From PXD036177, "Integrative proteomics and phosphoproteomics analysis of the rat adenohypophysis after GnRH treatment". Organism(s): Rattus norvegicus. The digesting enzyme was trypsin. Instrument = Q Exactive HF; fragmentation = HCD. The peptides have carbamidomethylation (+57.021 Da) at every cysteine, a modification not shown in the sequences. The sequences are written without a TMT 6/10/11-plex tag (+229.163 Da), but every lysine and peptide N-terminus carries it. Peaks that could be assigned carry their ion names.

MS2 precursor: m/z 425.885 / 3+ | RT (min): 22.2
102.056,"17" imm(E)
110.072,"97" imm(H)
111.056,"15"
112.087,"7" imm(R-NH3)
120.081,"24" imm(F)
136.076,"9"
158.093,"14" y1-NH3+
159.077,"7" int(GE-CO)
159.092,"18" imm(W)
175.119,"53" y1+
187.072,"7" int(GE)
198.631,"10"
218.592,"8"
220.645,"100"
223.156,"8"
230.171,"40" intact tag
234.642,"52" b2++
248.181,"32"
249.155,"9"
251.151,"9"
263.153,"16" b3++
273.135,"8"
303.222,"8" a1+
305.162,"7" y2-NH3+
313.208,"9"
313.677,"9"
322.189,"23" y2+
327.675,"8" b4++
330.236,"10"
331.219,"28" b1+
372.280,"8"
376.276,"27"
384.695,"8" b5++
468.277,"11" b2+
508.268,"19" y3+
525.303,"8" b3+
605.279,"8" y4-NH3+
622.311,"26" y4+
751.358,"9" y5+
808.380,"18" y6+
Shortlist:
  THGENWFR (99%)
Mods: only the fixed ones
Calculated mass: 1274.6359 Da
Cleavages seen: 7 of 7
Protein match: Zinc finger protein 512B (Zfp512b, A0A8I6AJD9)
Position in protein: 939-946
Protein's organism: Rattus norvegicus
Precursor neutral mass: 1274.633 Da
Residues whose order the peaks leave open: none